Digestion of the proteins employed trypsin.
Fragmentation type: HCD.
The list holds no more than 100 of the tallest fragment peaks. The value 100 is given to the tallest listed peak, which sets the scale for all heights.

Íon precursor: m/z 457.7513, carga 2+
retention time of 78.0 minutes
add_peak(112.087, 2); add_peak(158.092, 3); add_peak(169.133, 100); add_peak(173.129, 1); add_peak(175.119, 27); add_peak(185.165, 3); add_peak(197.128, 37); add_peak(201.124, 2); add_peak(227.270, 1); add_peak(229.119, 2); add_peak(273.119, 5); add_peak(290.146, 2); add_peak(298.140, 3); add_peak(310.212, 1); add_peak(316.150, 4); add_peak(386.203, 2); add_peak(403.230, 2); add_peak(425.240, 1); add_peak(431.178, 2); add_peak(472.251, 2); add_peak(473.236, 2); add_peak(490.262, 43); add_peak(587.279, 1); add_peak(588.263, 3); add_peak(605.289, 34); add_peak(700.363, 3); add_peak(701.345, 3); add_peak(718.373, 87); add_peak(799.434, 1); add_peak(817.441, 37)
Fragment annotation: R-NH3 immonium (112.09), y1-NH3+ (158.09), a2+ (169.13), int SL-CO (173.13), y1+ (175.12), b2+ (197.13), int SL (201.12), int ID (229.12), y2-NH3+ (273.12), y2+ (290.15), int IDS-H2O (298.14), b3+ (310.21), int IDS (316.15), y3-NH3+ (386.20), y3+ (403.23), b4+ (425.24), int DSLD (431.18), y4-H2O+ (472.25), y4-NH3+ (473.24), y4+ (490.26), y5-H2O+ (587.28), y5-NH3+ (588.26), y5+ (605.29), y6-H2O+ (700.36), y6-NH3+ (701.35), y6+ (718.37), y7-H2O+ (799.43), y7+ (817.44)
Peptide candidates:
1. PVIDSLDR	0.99
Mods: none
Theoretical neutral mass: 913.4869 Da
Explained intensity: 99%
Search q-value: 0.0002
Observed mass: 913.488 Da
Residues whose order the peaks leave open: none